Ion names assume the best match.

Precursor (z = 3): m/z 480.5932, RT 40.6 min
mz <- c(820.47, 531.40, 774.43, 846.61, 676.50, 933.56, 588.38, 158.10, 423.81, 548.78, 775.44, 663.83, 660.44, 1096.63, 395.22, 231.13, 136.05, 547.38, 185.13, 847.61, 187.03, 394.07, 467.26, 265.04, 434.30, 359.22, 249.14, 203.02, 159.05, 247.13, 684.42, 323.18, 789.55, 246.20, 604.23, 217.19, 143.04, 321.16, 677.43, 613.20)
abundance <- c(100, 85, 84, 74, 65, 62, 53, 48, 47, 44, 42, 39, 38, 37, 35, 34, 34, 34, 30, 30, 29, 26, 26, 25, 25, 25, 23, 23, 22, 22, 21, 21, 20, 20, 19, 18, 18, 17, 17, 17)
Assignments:
820.47 → y(6)
531.40 → y(4)
933.56 → y(7)
548.78 → y(8)++
663.83 → y(10)++
660.44 → y(5)
1096.63 → y(8)
136.05 → imm. Y
467.26 → y(7)++
434.30 → y(3)
321.16 → y(2)
613.20 → y(9)++
Ranked matches:
1. ITEYLC[+57.0215]EPLR[+10.0083]K[+8.0142] (99%)
PTMs: carbamidomethylation on C6, a heavy SILAC label on R10 and a heavy SILAC label on K11 | Monoisotopic mass: 1438.7609 Da | Precursor error: -2.2 ppm | Precursor neutral mass: 1438.758 Da | Residues whose order the peaks leave open: R10-K11

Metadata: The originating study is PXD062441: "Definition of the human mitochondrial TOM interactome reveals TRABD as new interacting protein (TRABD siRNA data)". The sample material stems from Homo sapiens. Sample details: strain: HEK293 Flp-In T-REx; material: whole cell lysate; medium: SILAC DMEM high glucose with 10% dialyzed FBS; time: 72 h after siRNA transfection; silac mix: TRABD siRNA versus non-targeting siRNA. Digested with trypsin. Acquired on Orbitrap Ascend with HCD. Fragment masses are of low resolution, good to about 0.5 m/z.